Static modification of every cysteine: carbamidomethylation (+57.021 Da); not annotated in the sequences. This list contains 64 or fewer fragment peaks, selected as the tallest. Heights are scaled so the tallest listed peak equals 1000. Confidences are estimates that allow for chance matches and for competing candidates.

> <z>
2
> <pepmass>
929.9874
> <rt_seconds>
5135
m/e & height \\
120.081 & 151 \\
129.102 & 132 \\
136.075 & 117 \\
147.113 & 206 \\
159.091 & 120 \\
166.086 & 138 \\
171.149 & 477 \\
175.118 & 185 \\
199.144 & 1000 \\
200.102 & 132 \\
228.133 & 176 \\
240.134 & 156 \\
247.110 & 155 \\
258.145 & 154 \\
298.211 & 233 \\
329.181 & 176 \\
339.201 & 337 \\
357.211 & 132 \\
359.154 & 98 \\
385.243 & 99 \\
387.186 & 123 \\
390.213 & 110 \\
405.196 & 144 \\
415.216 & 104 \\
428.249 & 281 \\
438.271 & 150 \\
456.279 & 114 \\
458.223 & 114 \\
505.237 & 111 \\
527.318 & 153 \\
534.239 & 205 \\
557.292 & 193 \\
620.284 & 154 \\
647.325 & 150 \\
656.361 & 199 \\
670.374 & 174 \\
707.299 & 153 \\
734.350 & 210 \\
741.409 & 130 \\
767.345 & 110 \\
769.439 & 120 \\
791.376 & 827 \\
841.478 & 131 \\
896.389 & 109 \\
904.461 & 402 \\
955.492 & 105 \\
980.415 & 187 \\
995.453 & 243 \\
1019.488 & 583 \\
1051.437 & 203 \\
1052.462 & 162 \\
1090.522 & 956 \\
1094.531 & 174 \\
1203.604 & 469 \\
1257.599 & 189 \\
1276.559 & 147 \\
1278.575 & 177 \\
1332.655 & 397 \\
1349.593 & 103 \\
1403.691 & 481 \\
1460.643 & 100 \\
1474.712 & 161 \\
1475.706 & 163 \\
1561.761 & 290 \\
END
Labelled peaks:
ion	m/z
y1-18	129.102
y1	147.113
a2	171.149
b2	199.144
y2-18	258.145
b3	298.211
VSAA internal	329.181
VVSA internal	357.211
SAAE internal	359.154
b4	385.243
y3-18	387.186
y3	405.196
b5-18	438.271
b5	456.279
b6	527.318
y4	534.239
y5	647.325
b7	656.361
y6	734.350
b8	769.439
y7	791.376
y8	904.461
y9	1019.488
y10	1090.522
y11	1203.604
y12	1332.655
y13	1403.691
y14	1474.712
y14 iso1	1475.706
y15	1561.761
Top hit: VVVSAAELADIGSLEEEK
Estimated confidence: secure, 99%
Elemental formula: C80H135N19O31 | Calculated monoisotopic mass: 1857.9571 Da | Cleavages seen: 15 of 17 | Precursor neutral mass: 1857.960 Da | Order not shown by the fragments: none

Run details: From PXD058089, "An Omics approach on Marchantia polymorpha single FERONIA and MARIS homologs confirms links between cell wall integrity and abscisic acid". Source organism: Marchantia polymorpha. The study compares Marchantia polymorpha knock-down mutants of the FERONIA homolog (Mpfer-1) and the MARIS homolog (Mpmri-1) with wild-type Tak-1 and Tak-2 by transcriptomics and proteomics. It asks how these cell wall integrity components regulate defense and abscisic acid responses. Experimental condition: run type: fraction series; material: thallus with rhizoids; pooled conditions: Tak-1, Tak-2, Mpfer-1, Mpmri-1; extract: strong cation exchange fractionation; fraction: SCX fraction 5. The digestion used trypsin. Spectra were recorded on Q Exactive Plus using HCD fragmentation.